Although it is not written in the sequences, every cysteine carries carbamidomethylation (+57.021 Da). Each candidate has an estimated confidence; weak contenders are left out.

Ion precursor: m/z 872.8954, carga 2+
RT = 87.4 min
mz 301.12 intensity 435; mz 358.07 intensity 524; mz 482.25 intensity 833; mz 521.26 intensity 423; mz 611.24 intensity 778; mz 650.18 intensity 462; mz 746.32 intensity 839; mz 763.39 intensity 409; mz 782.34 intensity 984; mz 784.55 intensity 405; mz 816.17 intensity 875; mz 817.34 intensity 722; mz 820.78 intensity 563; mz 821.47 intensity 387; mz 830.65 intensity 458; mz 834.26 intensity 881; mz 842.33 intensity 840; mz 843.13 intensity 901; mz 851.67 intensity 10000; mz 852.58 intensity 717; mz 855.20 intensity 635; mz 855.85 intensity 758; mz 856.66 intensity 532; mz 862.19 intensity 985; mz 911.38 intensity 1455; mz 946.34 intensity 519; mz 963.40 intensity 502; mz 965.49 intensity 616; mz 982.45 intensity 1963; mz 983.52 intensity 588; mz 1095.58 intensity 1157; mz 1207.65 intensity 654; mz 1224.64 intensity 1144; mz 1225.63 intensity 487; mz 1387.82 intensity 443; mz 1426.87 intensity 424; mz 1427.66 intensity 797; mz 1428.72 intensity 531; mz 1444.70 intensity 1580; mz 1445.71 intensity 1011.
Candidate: NWGYELAEK(+43.01)EYGDK (prob. 0.90)
PTMs: carbamylation on K9 | Molecular formula: C78H109N19O27 | Monoisotopic mass: 1743.7740 Da | Protein's organism: Bacillus subtilis | Precursor neutral mass: 1743.776 Da | Order not shown by the fragments: Y11-K14
Fragment annotation: y(4) (482.25) | y(5) (611.24) | y(6) (782.34) | y(7) (911.38) | y(8) (982.45) | y(9) (1095.58) | y(10) (1224.64) | y(12) (1444.70) | y(13)^2 (816.17) | b(3) (358.07) | b(4) (521.26) | b(5) (650.18) | b(6) (763.39) | b(7) (834.26) | b(8) (963.40) | y(8)-NH3 (965.49) | y(10)-NH3 (1207.65) | y(12)-NH3 (1427.66) | b(6)-NH3 (746.32) | b(8)-NH3 (946.34) | y(8) M+1 (983.52) | y(10) M+1 (1225.63) | y(12)-NH3 M+1 (1428.72) | y(12) M+1 (1445.71)

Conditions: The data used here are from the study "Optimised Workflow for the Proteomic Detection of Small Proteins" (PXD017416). The sample under study is from Bacillus subtilis subsp. subtilis str. 168. The digesting enzyme was trypsin. Dissociation method: CID. MS2 resolution: low (0.5 m/z tolerance).